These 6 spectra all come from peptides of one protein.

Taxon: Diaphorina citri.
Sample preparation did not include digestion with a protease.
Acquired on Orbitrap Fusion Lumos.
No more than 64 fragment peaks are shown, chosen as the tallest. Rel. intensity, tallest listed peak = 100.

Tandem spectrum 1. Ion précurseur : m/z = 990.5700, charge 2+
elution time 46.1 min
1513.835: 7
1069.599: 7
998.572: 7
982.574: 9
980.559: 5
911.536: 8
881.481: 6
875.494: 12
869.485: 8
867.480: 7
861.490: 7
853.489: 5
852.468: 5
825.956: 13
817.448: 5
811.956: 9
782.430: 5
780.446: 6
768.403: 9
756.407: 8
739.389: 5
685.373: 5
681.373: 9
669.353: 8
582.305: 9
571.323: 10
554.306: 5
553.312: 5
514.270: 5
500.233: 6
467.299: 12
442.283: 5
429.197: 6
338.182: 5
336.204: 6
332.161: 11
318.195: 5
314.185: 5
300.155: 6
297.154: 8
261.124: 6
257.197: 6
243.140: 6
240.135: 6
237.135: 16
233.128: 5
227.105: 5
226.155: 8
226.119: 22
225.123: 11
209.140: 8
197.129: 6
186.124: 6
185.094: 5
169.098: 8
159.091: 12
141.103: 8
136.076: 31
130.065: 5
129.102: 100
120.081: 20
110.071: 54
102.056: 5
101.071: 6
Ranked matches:
* ANKKENAIISPFSLHVVL (confidence 99%)
Fragment annotation: 102.056 = imm E; 110.071 = imm H; 120.081 = imm F; 297.154 = b3-NH3; 314.185 = b3; 332.161 = internal SPF; 336.204 = internal HVV; 338.182 = internal SLH; 442.283 = b4; 467.299 = y4; 553.312 = b5-H2O; 554.306 = b5-NH3; 571.323 = b5; 582.305 = internal PFSLH; 681.373 = internal PFSLHV; 685.373 = b6; 739.389 = b7-NH3; 756.407 = b7; 817.448 = b15-NH3++; 825.956 = b15++; 852.468 = b8-NH3; 869.485 = b8; 875.494 = b16++; 911.536 = y8; 980.559 = y9-H2O; 982.574 = b9; 998.572 = y9; 1069.599 = b10; 1513.835 = b14

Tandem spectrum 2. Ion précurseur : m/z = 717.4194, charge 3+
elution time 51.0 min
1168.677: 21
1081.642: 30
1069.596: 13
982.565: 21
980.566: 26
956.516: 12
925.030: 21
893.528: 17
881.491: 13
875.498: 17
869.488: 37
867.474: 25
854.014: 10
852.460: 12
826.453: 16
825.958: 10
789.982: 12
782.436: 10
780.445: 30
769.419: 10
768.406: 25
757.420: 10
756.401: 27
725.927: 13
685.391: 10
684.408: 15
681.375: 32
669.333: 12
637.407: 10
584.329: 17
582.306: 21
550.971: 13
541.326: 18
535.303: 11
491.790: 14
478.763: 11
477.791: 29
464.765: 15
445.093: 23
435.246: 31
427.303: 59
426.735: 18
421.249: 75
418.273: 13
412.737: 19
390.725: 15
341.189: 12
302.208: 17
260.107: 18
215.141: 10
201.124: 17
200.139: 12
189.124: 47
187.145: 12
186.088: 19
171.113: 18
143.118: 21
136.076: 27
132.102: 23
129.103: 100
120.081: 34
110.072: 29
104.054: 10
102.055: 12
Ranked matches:
* ANKKENAIISPFSLHVVLGL (confidence 99%)
Fragment annotation: 102.055 = imm E; 110.072 = imm H; 120.081 = imm F; 132.102 = y1; 171.113 = y2-H2O; 186.088 = b2; 189.124 = y2; 302.208 = y3; 426.735 = b8-NH3++; 435.246 = b8++; 491.790 = b9++; 535.303 = b10++; 541.326 = y10++; 582.306 = internal PFSLH; 637.407 = y6; 681.375 = internal PFSLHV; 756.401 = b7; 757.420 = b14++; 825.958 = b15++; 826.453 = b15++ iso1; 852.460 = b8-NH3; 869.488 = b8; 875.498 = b16++; 925.030 = b17++; 982.565 = b9; 1069.596 = b10; 1081.642 = y10; 1168.677 = y11

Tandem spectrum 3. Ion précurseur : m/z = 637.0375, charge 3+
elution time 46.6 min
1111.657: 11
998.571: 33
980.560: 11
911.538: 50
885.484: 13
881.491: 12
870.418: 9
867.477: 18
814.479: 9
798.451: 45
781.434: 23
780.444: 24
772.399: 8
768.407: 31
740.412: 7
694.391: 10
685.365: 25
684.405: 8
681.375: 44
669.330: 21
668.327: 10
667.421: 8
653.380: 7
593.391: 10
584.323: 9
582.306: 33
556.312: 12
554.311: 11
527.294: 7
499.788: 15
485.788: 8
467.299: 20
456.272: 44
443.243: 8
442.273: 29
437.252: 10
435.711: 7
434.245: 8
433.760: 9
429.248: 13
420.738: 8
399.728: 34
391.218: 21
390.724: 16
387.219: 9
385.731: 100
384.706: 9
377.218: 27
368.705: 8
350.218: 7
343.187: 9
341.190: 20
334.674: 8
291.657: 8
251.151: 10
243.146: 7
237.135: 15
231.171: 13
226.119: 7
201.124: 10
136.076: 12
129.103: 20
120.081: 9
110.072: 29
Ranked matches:
* NKKENAIISPFSLHVVL (confidence 99%)
Fragment annotation: 110.072 = imm H; 120.081 = imm F; 201.124 = internal IS; 226.119 = b2-NH3; 231.171 = y2; 237.135 = internal HV; 243.146 = b2; 251.151 = internal LH; 334.674 = b6-NH3++; 343.187 = b6++; 350.218 = internal LHV; 390.724 = b7-H2O++; 391.218 = b7-NH3++; 399.728 = b7++; 437.252 = internal SLHV; 456.272 = b8++; 467.299 = y4; 499.788 = b9++; 582.306 = internal PFSLH; 667.421 = y6; 681.375 = internal PFSLHV; 685.365 = b6; 780.444 = b7-H2O; 781.434 = b7-NH3; 798.451 = b7; 814.479 = y7; 911.538 = b8; 980.560 = b9-H2O; 998.571 = b9; 1111.657 = y10

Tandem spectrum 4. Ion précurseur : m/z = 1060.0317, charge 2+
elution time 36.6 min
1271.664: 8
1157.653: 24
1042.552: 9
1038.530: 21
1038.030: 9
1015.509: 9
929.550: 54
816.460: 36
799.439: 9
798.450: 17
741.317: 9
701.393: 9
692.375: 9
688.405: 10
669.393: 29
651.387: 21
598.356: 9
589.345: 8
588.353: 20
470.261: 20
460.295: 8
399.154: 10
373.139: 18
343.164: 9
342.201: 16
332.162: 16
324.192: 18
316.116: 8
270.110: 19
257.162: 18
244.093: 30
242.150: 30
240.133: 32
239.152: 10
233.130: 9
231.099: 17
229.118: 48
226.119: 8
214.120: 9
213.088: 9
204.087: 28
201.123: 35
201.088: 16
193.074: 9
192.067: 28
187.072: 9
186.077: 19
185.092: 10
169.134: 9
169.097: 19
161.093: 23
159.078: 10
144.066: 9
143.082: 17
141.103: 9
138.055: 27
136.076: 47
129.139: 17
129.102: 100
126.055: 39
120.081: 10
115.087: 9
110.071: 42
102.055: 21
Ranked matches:
* EVIQKAFIEVNEEGTEAAAA (confidence 99%)
Fragment annotation: 102.055 = a1; 120.081 = imm F; 143.082 = y2-H2O; 161.093 = y2; 201.123 = a2; 214.120 = y3-H2O; 229.118 = b2; 316.116 = internal EEG; 324.192 = b3-H2O; 342.201 = b3; 343.164 = internal EVN; 460.295 = internal KAFI; 470.261 = b4; 598.356 = b5; 651.387 = b6-H2O; 669.393 = b6; 798.450 = b7-H2O; 799.439 = b7-NH3; 816.460 = b7; 929.550 = b8; 1015.509 = b19++; 1157.653 = b10

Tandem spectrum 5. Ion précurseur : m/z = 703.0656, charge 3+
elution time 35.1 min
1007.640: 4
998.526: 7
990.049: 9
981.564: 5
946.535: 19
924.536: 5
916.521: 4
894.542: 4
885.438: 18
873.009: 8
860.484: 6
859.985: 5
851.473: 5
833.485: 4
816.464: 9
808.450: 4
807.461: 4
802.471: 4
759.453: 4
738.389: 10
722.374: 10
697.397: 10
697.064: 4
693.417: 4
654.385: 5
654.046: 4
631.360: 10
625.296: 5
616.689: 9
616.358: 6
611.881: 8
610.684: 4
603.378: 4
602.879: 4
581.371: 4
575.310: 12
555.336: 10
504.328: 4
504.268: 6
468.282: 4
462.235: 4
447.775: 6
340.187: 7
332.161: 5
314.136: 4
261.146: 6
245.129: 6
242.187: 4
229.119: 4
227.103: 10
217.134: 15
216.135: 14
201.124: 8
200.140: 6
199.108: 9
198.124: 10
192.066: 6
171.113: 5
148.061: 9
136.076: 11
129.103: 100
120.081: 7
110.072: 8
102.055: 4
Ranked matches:
* KSPELKIANKIYFAKDIE (confidence 99%)
Fragment annotation: 102.055 = imm E; 120.081 = imm F; 136.076 = imm Y; 148.061 = y1; 198.124 = b2-H2O; 199.108 = b2-NH3; 216.135 = b2; 261.146 = y2; 314.136 = internal SPE; 340.187 = internal PEL; 462.235 = internal FAKD; 468.282 = internal PELK; 504.268 = y4; 555.336 = b10++; 575.310 = y5; 581.371 = internal PELKI; 602.879 = b11-H2O++; 603.378 = b11-H2O++ iso1; 611.881 = b11++; 631.360 = y16+++; 693.417 = b12++; 697.064 = parent-H2O+++; 697.397 = parent-NH3+++; 722.374 = y6; 802.471 = b14++; 833.485 = y14++; 885.438 = y7; 946.535 = y16++; 981.564 = b9; 990.049 = y17++; 998.526 = y8

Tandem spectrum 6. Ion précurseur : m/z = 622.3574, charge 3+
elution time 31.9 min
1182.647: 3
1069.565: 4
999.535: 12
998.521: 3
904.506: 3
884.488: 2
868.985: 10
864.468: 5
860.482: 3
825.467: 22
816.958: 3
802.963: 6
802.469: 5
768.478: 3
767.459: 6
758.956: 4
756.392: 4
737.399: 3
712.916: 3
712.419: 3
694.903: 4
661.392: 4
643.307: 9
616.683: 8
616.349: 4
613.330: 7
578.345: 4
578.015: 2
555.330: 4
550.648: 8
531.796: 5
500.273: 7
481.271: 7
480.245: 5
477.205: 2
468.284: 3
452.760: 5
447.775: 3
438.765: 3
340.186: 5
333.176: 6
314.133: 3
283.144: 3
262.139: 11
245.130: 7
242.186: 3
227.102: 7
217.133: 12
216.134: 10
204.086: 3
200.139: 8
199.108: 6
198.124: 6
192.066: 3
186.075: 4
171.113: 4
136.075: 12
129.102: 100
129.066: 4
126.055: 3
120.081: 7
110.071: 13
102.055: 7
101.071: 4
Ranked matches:
* KSPELKIANKIYFAKD (confidence 99%)
Fragment annotation: 102.055 = imm E; 120.081 = imm F; 136.075 = imm Y; 198.124 = b2-H2O; 199.108 = b2-NH3; 216.134 = b2; 262.139 = y2; 314.133 = internal SPE; 333.176 = y3; 340.186 = internal PEL; 468.284 = internal PELK; 480.245 = y4; 550.648 = y14+++; 555.330 = b10++; 616.349 = parent-H2O+++; 616.683 = parent-NH3+++; 643.307 = y5; 712.419 = y12++; 712.916 = y12++ iso1; 756.392 = y6; 802.469 = b14++; 802.963 = b14++ iso1; 816.958 = y14-NH3++; 825.467 = y14++; 868.985 = y15++; 884.488 = y7; 998.521 = y8; 1069.565 = y9; 1182.647 = y10

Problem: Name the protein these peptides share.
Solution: Serine protease inhibitor 3/4 isoform X1 (LOC103518206, A0A3Q0JCE8).

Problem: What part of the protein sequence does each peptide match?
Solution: ANKKENAIISPFSLHVVL (7-24), ANKKENAIISPFSLHVVLGL (7-26), NKKENAIISPFSLHVVL (8-24), KSPELKIANKIYFAKD (64-79), KSPELKIANKIYFAKDIE (64-81), EVIQKAFIEVNEEGTEAAAA (302-321).

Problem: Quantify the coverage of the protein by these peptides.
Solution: The sequence coverage is 58 of 390 residues, equal to 15%.